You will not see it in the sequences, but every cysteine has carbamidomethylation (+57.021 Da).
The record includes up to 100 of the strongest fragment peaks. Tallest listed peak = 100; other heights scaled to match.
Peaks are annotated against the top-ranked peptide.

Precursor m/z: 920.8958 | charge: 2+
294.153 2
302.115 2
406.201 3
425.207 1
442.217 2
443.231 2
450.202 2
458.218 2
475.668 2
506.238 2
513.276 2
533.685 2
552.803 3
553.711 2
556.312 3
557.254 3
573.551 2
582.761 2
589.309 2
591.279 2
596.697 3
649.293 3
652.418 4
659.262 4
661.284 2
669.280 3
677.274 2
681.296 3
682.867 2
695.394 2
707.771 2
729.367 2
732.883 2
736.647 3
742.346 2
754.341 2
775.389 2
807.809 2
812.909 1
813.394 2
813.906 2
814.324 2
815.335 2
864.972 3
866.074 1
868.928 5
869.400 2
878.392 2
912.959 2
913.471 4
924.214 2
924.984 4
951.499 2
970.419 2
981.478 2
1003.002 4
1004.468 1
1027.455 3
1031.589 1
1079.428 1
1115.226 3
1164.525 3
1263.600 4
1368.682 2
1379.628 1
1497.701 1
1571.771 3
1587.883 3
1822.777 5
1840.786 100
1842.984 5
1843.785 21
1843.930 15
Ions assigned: 406.201 (y4), 1027.455 (y10), 1164.525 (y11), 582.761 (y11²⁺), 1263.600 (y12), 677.274 (b6), 814.324 (b7), 970.419 (b9), 659.262 (b6-H2O), 1840.786 (parent)
Putative IDs:
  SSCGWVHGVCFSASGSR, probability 60%
  none of these, probability 40%

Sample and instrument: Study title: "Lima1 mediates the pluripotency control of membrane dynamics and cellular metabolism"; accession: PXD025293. The sample under study is from Mus musculus. Sample details: treatment: proximity-dependent biotinylation of Lima1 interactors; extract: anti-biotin antibody enrichment of biotinylated peptides. The proteins were cleaved with trypsin. The mass spectrometer was timsTOF Pro. Fragment peaks have been charge-reduced to 1+ wherever their charge could be determined.